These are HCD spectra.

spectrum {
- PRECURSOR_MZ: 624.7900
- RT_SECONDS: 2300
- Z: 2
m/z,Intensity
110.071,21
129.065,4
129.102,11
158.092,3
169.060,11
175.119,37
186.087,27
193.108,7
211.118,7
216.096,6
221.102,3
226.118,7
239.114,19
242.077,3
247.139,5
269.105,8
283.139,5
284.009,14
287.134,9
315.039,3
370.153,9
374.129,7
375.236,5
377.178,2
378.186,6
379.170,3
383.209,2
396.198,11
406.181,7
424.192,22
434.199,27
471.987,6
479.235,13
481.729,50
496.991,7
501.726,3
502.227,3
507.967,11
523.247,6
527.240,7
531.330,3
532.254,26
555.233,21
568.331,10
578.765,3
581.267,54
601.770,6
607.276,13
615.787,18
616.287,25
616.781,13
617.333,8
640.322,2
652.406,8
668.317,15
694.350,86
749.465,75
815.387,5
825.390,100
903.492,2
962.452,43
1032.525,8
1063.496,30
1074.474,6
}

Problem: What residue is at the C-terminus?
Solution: R = arginine.

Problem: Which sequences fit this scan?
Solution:
#1 GQTHMLFGSDR (0.90)

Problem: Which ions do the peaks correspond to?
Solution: H immonium 110.071; a2+ 158.092; b2-NH3+ 169.060; y1+ 175.119; b2+ 186.087; int TH-CO 211.118; int TH-H2O 221.102; int TH 239.114; int HM 269.105; b3+ 287.134; int THM 370.153; y3+ 377.178; a4+ 396.198; b4-H2O+ 406.181; b4+ 424.192; y4+ 434.199; y8++ 481.729; y9-H2O++ 523.247; a5+ 527.240; y9++ 532.254; b5+ 555.233; y5+ 581.267; precursor-H2O++ 615.787; precursor-H2O++ 13C 616.287; a6+ 640.322; b6+ 668.317; y6+ 694.350; b7+ 815.387; y7+ 825.390; y8+ 962.452; y9+ 1063.496; b10+ 1074.474

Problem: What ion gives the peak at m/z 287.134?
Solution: m/z: 287.134 | Ion: b3+ | Description: the first 3 residues (GQT), charge 1+

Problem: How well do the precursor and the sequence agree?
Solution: The calculated m/z equals 624.7931; accordingly, the error equals -5.0 ppm.

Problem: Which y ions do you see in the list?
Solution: y1, y3, y4, y5, y6, y7, y8 and y9.

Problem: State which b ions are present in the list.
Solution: b2, b3, b4, b5, b6, b7 and b10.